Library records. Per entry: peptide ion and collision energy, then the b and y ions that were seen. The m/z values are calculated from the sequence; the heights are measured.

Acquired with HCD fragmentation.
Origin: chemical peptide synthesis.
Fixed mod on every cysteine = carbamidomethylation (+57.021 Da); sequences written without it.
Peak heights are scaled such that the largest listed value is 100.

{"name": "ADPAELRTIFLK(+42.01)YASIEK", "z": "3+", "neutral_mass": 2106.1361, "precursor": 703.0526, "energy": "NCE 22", "msms": {"187.07": [21, "b2"],"440.74": [5, "y7^2+"],"497.28": [5, "y8^2+"],"547.31": [5, "y5"],"557.80": [11, "b10^2+"],"570.82": [11, "y9^2+"],"699.39": [16, "b12^2+"],"710.37": [26, "y6"],"755.94": [5, "y12^2+"],"812.48": [16, "y13^2+"],"816.44": [11, "b14^2+"],"877.00": [32, "y14^2+"],"880.48": [21, "y7"],"912.52": [32, "y15^2+"],"961.04": [100, "y16^2+"],"993.56": [11, "y8"],"1140.63": [16, "y9"]}}

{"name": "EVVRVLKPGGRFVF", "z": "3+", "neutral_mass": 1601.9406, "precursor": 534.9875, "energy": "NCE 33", "msms": {"166.09": [10, "y1"],"229.12": [4, "b2"],"390.21": [100, "y7^2+"],"454.26": [4, "y8^2+"],"461.30": [6, "b8^2+"],"484.29": [6, "b4"],"583.36": [8, "b5"],"625.35": [4, "y5"],"638.39": [2, "y11^2+"],"682.37": [27, "y6"],"687.92": [11, "y12^2+"],"696.44": [18, "b6"],"719.44": [3, "b13^2+"],"737.46": [2, "y13^2+"],"779.42": [65, "y7"],"824.54": [33, "b7"],"907.51": [2, "y8"]}}

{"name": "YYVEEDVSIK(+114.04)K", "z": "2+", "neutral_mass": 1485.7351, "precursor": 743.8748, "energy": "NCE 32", "msms": {"147.11": [7, "y1"],"327.13": [100, "b2"],"389.25": [68, "y2"],"426.20": [12, "b3"],"502.33": [17, "y3"],"531.28": [2, "y8^2+"],"555.24": [5, "b4"],"580.81": [2, "y9^2+"],"589.37": [47, "y4"],"688.44": [23, "y5"],"799.31": [4, "b6"],"803.46": [32, "y6"],"932.50": [44, "y7"],"1061.55": [77, "y8"],"1160.62": [74, "y9"],"1323.68": [7, "y10"]}}

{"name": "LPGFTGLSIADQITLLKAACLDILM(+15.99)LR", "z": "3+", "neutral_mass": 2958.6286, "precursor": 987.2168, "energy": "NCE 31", "msms": {"175.12": [14, "y1"],"211.14": [100, "b2"],"268.17": [23, "b3"],"415.23": [23, "b4"],"435.24": [9, "y3"],"516.28": [14, "b5"],"548.32": [9, "y4"],"573.30": [27, "b6"],"660.36": [27, "y11^2+"],"661.41": [23, "y5"],"686.39": [18, "b7"],"716.90": [9, "y12^2+"],"773.42": [14, "b8"],"776.43": [18, "y6"],"886.50": [14, "b9"],"889.52": [14, "y7"],"920.53": [14, "b18^2+"],"944.54": [23, "y16^2+"],"956.05": [14, "b19^2+"],"957.54": [18, "b10"],"1037.57": [18, "y18^2+"],"1049.55": [32, "y8"],"1072.57": [14, "b11"],"1094.12": [9, "y19^2+"],"1120.59": [41, "y9"],"1137.63": [27, "y20^2+"],"1191.62": [73, "y10"],"1194.17": [9, "y21^2+"],"1200.63": [23, "b12"],"1222.68": [18, "y22^2+"],"1273.21": [14, "y23^2+"],"1319.72": [27, "y11"],"1375.25": [9, "y25^2+"],"1414.76": [9, "b14"],"1432.80": [14, "y12"],"1527.84": [5, "b15"]}}

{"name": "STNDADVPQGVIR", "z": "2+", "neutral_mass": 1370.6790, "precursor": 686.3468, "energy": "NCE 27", "msms": {"175.12": [3, "y1"],"189.09": [5, "b2"],"288.20": [6, "y2"],"303.13": [1, "b3"],"418.16": [8, "b4"],"444.29": [4, "y4"],"489.19": [5, "b5"],"572.35": [2, "y5"],"592.31": [2, "y11^2+"],"604.22": [9, "b6"],"669.40": [100, "y6"],"703.29": [9, "b7"],"768.47": [17, "y7"],"883.50": [27, "y8"],"954.54": [13, "y9"],"1069.56": [9, "y10"],"1183.61": [6, "y11"]}}

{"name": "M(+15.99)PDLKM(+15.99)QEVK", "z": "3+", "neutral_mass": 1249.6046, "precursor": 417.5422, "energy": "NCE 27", "msms": {"147.11": [34, "y1"],"245.10": [6, "b2"],"246.18": [50, "y2"],"325.66": [7, "y5^2+"],"360.12": [11, "b3"],"389.71": [20, "y6^2+"],"446.25": [47, "y7^2+"],"473.21": [5, "b4"],"503.22": [2, "b8^2+"],"503.77": [31, "y8^2+"],"552.29": [100, "y9^2+"],"601.30": [2, "b5"],"650.32": [20, "y5"],"778.41": [7, "y6"],"891.50": [4, "y7"],"1006.52": [2, "y8"]}}

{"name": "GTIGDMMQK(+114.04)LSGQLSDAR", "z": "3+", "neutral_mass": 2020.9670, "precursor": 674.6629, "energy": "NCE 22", "msms": {"159.08": [6, "b2"],"175.12": [2, "y1"],"246.16": [12, "y2"],"272.16": [2, "b3"],"329.18": [5, "b4"],"345.18": [4, "y6^2+"],"361.18": [3, "y3"],"373.69": [1, "y7^2+"],"417.21": [6, "y8^2+"],"444.21": [5, "b5"],"448.22": [21, "y4"],"473.75": [5, "y9^2+"],"538.75": [13, "b9^2+"],"561.30": [19, "y5"],"575.25": [6, "b6"],"594.82": [13, "y10^2+"],"595.29": [12, "b10^2+"],"638.80": [11, "b11^2+"],"658.85": [11, "y11^2+"],"667.32": [4, "b12^2+"],"689.36": [9, "y6"],"706.29": [5, "b7"],"724.37": [17, "y12^2+"],"731.34": [8, "b13^2+"],"746.38": [37, "y7"],"787.89": [6, "b14^2+"],"789.89": [13, "y13^2+"],"831.40": [2, "b15^2+"],"833.41": [46, "y8"],"847.40": [19, "y14^2+"],"875.91": [100, "y15^2+"],"932.46": [30, "y16^2+"],"946.50": [10, "y9"],"1076.49": [7, "b9"],"1188.63": [2, "y10"],"1189.57": [5, "b10"],"1276.60": [2, "b11"],"1333.62": [2, "b12"]}}

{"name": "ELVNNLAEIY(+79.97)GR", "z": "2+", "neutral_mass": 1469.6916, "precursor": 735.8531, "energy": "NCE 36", "msms": {"175.12": [43, "y1"],"232.14": [7, "y2"],"243.13": [46, "b2"],"342.20": [7, "b3"],"475.17": [22, "y3"],"588.25": [36, "y4"],"717.30": [13, "y5"],"788.33": [100, "y6"],"901.42": [37, "y7"],"1015.46": [20, "y8"],"1129.50": [30, "y9"],"1228.57": [4, "y10"]}}

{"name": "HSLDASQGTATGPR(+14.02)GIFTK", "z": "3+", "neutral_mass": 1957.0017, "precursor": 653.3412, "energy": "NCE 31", "msms": {"147.11": [48, "y1"],"225.10": [96, "b2"],"248.16": [33, "y2"],"338.18": [13, "b3"],"395.23": [14, "y3"],"398.68": [5, "b8^2+"],"449.21": [3, "b9^2+"],"453.21": [28, "b4"],"495.79": [4, "y9^2+"],"524.25": [27, "b5"],"531.31": [7, "y10^2+"],"581.83": [9, "y11^2+"],"610.34": [21, "y12^2+"],"611.28": [9, "b6"],"674.37": [13, "y13^2+"],"717.89": [28, "y14^2+"],"725.86": [4, "b15^2+"],"739.34": [10, "b7"],"753.41": [52, "y15^2+"],"782.40": [27, "b16^2+"],"796.36": [12, "b8"],"810.92": [40, "y16^2+"],"832.50": [14, "y7"],"855.93": [38, "b17^2+"],"867.46": [70, "y17^2+"],"889.53": [24, "y8"],"906.46": [30, "b18^2+"],"910.98": [100, "y18^2+"],"990.57": [29, "y9"],"1061.61": [19, "y10"],"1162.66": [6, "y11"],"1219.68": [21, "y12"]}}

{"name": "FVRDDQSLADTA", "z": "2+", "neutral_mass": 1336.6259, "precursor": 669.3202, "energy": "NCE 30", "msms": {"191.10": [74, "y2"],"306.13": [13, "y3"],"403.25": [7, "b3"],"424.70": [11, "b7^2+"],"481.24": [18, "b8^2+"],"490.25": [5, "y5"],"518.27": [7, "b4"],"574.27": [8, "b10^2+"],"624.80": [30, "b11^2+"],"633.30": [26, "b5"],"761.36": [29, "b6"],"848.39": [70, "b7"],"961.47": [79, "b8"],"1032.51": [100, "b9"],"1147.54": [72, "b10"]}}

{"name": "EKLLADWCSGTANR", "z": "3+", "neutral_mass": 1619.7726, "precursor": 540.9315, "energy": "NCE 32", "msms": {"175.12": [7, "y1"],"231.13": [2, "y4^2+"],"258.14": [6, "b2"],"289.16": [5, "y2"],"360.20": [16, "y3"],"371.23": [10, "b3"],"383.17": [4, "y7^2+"],"461.25": [15, "y4"],"476.21": [2, "y8^2+"],"484.31": [6, "b4"],"518.27": [46, "y5"],"555.35": [4, "b5"],"605.30": [100, "y6"],"670.38": [14, "b6"],"765.33": [28, "y7"],"856.46": [5, "b7"],"951.41": [2, "y8"]}}

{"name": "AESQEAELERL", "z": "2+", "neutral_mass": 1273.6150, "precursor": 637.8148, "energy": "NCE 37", "msms": {"132.10": [1, "y1"],"201.09": [73, "b2"],"288.12": [7, "b3"],"288.20": [23, "y2"],"416.18": [6, "b4"],"417.25": [27, "y3"],"530.33": [48, "y4"],"545.22": [5, "b5"],"659.37": [49, "y5"],"730.41": [100, "y6"],"859.45": [98, "y7"],"987.51": [22, "y8"],"1074.54": [65, "y9"],"1203.59": [2, "y10"]}}